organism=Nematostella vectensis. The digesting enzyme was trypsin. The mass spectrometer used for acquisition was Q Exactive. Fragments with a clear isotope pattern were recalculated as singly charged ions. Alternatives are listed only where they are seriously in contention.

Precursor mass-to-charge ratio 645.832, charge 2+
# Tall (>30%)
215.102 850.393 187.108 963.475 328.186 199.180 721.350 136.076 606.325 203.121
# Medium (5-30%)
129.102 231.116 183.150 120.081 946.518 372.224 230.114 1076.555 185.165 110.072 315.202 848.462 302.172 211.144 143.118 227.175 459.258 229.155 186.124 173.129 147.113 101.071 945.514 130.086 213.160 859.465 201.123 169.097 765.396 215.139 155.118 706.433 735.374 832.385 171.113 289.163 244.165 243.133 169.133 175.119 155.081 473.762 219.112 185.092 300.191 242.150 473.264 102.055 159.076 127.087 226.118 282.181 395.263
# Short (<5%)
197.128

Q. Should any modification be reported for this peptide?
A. No, nothing to report.

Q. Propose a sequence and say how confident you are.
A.
1. DVIIEDFSGPAK [confident]

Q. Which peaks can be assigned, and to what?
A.
ion	m/z
b2+	215.102
y8+	850.393
a2+	187.108
y9+	963.475
b3+	328.186
int II-CO	199.180
y7+	721.350
y6+	606.325
y1-H2O+	129.102
Imm-F	120.081
y4+	372.224
y10+	1076.555
int VI-CO	185.165
y3+	315.202
int II	227.175
y5+	459.258
y1+	147.113
y1-NH3+	130.086
int VI	213.160
y2-NH3+	201.123
int PA	169.097
int IE-CO	215.139
y8-H2O+	832.385
int IE	243.133
int GP	155.081
a3+	300.191
Imm-E	102.055
int GP-CO	127.087
int GPA	226.118

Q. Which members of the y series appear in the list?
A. y1, y3, y4, y5, y6, y7, y8, y9 and y10.